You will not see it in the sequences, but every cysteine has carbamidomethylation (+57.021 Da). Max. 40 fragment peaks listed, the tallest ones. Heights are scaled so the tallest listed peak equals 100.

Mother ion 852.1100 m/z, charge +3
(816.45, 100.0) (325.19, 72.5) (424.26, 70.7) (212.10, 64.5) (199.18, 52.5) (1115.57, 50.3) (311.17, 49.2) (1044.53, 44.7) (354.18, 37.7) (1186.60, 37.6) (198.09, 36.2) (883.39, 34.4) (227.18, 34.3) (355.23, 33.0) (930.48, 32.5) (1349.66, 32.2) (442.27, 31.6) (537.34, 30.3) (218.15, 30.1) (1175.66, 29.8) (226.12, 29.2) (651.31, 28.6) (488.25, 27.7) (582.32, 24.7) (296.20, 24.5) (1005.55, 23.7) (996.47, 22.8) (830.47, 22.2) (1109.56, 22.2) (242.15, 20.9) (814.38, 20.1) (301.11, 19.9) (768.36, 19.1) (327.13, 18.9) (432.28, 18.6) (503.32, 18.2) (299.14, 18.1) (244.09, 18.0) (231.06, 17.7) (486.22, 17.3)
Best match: LIQSIPNLYYYAANNPSEATIAK
Confidence in the match: 99%
Lower-ranked matches: nothing close
Elemental formula: C117H180N28O36 | Mass error: -1.3 ppm | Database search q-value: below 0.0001 | From protein: CobN/magnesium chelatase domain-containing protein (PANT1444_LOCUS16358, A0A7S0F2E2) | Species: Phaeocystis antarctica | Measured neutral mass: 2553.308 Da
Peak labels: a2 at 199.18 | int PN at 212.10 | y2 at 218.15 | b2 at 227.18 | int IQ at 242.15 | int YY-CO at 299.14 | int IPN at 325.19 | int YY at 327.13 | b3 at 355.23 | b4-H2O at 424.26 | y4 at 432.28 | b4 at 442.27 | int PSEAT at 486.22 | y5 at 503.32 | b5-H2O at 537.34 | int PNLYY at 651.31 | int PNLYYY at 814.38 | y8 at 816.45 | y10 at 1044.53 | y11 at 1115.57 | y12 at 1186.60 | y13 at 1349.66

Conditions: Biological source: Phaeocystis antarctica. The digesting enzyme was trypsin. Spectra from Q Exactive.